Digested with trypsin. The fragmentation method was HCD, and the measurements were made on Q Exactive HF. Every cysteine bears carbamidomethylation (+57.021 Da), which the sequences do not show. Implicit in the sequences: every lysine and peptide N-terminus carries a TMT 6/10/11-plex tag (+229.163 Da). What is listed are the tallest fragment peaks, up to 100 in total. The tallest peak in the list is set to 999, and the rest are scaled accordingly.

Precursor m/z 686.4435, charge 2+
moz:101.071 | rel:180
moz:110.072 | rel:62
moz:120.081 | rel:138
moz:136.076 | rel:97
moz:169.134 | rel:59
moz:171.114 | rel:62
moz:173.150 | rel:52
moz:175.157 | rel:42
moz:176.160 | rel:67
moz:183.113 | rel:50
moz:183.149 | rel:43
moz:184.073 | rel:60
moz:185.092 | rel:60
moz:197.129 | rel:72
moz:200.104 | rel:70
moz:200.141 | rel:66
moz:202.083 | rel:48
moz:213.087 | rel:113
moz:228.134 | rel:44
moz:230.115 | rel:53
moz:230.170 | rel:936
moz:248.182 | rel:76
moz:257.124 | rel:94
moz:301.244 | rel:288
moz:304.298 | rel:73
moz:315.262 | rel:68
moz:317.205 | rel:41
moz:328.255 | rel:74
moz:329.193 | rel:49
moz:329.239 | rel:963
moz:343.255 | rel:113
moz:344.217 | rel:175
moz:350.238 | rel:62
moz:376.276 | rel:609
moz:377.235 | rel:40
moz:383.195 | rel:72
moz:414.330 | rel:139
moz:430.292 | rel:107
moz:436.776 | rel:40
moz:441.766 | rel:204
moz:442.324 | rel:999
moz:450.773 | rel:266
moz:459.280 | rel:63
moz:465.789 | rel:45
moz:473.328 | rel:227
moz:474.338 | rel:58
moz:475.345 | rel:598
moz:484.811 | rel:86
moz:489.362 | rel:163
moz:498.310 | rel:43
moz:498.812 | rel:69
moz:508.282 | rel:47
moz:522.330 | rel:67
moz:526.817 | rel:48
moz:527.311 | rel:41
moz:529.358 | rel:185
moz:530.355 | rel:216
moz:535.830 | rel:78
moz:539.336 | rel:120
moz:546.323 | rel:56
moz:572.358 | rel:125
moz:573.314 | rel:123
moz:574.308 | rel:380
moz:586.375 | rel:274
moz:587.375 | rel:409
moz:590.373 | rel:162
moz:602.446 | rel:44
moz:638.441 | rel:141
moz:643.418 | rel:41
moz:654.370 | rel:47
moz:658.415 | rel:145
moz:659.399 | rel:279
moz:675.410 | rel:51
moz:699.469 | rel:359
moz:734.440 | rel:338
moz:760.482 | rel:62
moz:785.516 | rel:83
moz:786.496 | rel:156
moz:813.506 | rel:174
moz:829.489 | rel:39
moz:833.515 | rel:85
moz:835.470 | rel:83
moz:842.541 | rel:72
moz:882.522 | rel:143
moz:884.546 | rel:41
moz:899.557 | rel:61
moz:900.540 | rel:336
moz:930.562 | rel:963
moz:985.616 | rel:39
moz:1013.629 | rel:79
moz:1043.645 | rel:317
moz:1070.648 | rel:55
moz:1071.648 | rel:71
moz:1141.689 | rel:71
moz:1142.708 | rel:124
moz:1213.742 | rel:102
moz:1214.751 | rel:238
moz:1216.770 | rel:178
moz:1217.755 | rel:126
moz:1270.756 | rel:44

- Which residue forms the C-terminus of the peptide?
  Lysine, written K.

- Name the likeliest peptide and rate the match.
  VLPVFGGPK
Est. probability: 99%

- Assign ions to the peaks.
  {"imm. F": 120.081, "intact tag": 230.170, "a1": 301.244, "b1": 329.239, "y1": 376.276, "a2": 414.330, "b2": 442.324, "y7++": 465.789, "y2": 473.328, "y8++": 522.330, "y3": 530.355, "y4": 587.375, "b4": 638.441, "y5": 734.440, "b5": 785.516, "y6": 833.515, "b6": 842.541, "b7": 899.557, "y7": 930.562, "y8": 1043.645}